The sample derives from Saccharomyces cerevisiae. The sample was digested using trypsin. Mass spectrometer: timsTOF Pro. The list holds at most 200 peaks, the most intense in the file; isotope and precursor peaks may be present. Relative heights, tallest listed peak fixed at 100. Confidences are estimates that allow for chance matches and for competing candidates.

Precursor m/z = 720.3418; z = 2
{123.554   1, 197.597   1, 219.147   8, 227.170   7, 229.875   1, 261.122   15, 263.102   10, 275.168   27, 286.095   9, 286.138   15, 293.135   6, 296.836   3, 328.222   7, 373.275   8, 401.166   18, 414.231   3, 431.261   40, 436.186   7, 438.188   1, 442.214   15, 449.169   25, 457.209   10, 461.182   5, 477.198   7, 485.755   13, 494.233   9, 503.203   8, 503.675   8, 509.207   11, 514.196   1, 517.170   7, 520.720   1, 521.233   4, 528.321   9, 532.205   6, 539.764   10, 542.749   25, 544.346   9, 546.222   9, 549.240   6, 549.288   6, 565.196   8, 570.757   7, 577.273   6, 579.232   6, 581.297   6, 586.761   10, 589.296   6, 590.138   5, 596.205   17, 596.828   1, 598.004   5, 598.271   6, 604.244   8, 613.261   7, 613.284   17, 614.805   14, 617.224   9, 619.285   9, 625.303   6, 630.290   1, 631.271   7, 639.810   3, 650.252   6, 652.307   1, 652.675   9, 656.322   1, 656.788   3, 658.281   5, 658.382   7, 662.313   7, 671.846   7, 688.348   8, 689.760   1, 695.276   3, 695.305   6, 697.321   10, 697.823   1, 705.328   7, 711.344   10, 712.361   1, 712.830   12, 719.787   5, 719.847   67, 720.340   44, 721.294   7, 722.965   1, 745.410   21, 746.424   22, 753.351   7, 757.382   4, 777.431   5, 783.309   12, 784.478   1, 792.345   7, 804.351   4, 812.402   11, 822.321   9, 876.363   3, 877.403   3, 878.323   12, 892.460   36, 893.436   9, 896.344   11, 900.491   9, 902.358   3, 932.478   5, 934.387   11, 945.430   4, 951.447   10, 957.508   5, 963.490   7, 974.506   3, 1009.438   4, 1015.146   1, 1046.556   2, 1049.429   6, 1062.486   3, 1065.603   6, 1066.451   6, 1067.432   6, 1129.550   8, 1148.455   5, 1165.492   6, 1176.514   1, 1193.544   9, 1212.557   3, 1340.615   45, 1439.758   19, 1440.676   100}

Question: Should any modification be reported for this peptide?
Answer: Yes - oxidation on M6.

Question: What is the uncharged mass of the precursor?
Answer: 1438.669 Da = 2 × (m/z − 1.00728).

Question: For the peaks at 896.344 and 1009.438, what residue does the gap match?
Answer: A difference of 113.094 is observed; it matches leucine or isoleucine (L/I), residue mass 113.084.

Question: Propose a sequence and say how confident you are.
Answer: VFDDAM[+15.9949]SNLGVQK
Confidence: very strong
Also possible: none

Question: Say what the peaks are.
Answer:
275.168  y2
431.261  y4
544.346  y5
658.382  y6
892.460  y8
963.490  y9
539.764  y10^2+
1193.544  y11
1340.615  y12
477.198  b4
695.276  b6
896.344  b8
1009.438  b9
1066.451  b10
414.231  y4-17
1129.550  y11-64
1176.514  y11-17
631.271  b6-64
945.430  b9-64
1049.429  b10-17
219.147  a2
688.348  parent-64^2+
711.344  parent-18^2+
449.169  int(FDDA)

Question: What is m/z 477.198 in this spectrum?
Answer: That peak, m/z 477.198, is b4: the first 4 residues (VFDD), charge 1+.

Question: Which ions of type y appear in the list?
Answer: y2, y4, y5, y6, y8, y9, y10, y11 and y12.

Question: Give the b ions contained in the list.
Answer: b4, b6, b8, b9 and b10.

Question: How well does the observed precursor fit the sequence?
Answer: Calculated m/z: 720.3454; error: -5.0 ppm.